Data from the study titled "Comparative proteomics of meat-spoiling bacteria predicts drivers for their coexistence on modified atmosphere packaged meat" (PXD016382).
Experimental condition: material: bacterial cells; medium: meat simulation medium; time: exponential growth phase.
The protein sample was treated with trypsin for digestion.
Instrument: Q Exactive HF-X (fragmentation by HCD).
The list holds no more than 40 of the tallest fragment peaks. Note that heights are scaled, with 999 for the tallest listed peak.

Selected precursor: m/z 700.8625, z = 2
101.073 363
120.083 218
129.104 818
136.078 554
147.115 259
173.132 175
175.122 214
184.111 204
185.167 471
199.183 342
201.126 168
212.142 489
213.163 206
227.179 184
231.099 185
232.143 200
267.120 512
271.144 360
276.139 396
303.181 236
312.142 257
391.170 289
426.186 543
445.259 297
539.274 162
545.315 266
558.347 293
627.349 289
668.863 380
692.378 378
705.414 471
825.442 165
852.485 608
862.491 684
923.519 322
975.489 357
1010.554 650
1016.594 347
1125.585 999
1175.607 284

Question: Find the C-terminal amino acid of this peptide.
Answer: The residue is arginine (R).

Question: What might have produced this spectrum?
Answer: M(ox)KDSAFFINVGR (high)

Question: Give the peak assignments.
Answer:
ion	m/z
y10	1125.585
y9	1010.554
y7	852.485
b2-CH4SO	212.142
y6	705.414
b2	276.139
parent-CH4SO²⁺	668.863
int NVG	271.144
y8	923.519
y4	445.259
y5	558.347
b3	391.170
y11²⁺	627.349
Imm-F	120.083
y1	175.122
y2	232.143

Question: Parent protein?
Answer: Bifunctional glyoxylate/hydroxypyruvate reductase B (CNY62_03675, A0A1D2LQ16, Brochothrix thermosphacta), residues 229 to 240 (shared; other genes: 1).